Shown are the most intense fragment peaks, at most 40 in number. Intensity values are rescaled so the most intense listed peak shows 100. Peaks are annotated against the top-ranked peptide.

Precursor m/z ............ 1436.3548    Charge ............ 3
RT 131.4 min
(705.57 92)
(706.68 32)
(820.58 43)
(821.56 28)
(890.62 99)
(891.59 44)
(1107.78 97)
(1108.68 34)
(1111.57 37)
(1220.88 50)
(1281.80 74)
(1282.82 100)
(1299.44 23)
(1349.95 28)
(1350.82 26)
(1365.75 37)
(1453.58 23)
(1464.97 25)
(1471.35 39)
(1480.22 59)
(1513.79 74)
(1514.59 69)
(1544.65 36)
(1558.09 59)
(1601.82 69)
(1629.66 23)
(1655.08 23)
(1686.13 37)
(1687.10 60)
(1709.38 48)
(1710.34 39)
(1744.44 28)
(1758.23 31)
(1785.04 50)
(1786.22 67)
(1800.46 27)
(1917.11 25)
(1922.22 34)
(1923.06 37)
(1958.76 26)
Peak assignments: y7+ 705.57 | y8+ 820.58 | y11+ 1107.78 | y12+ 1220.88 | y13+ 1349.95 | y14+ 1464.97 | y27++ 1513.79 | y30++ 1709.38 | b8+ 890.62 | b11+ 1281.80 | b19++ 1111.57 | b23++ 1365.75 | b26++ 1544.65 | b29++ 1687.10 | b30++ 1744.44 | y7+ isotope 706.68 | y8+ isotope 821.56 | b8+ isotope 891.59 | y11+ isotope 1108.68 | y13+ isotope 1350.82
Proposed sequence: SFDRLGVDYIDLYQ[Deamidated]VHGLEYESELDEITADDGALAAFR
Posterior probability: 70%
Measured neutral mass: 4306.043 Da

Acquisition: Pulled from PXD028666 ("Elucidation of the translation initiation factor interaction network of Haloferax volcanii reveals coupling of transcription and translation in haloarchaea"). Taxonomy: Haloferax volcanii. Recorded for this sample: material: cytoplasmic extract, nickel affinity eluate; extract: His6-tag co-affinity isolation, tryptic digest. Proteins were digested with trypsin. Fragmentation by CID; spectra measured on LTQ Orbitrap Velos. Fragment tolerance: 0.5 m/z.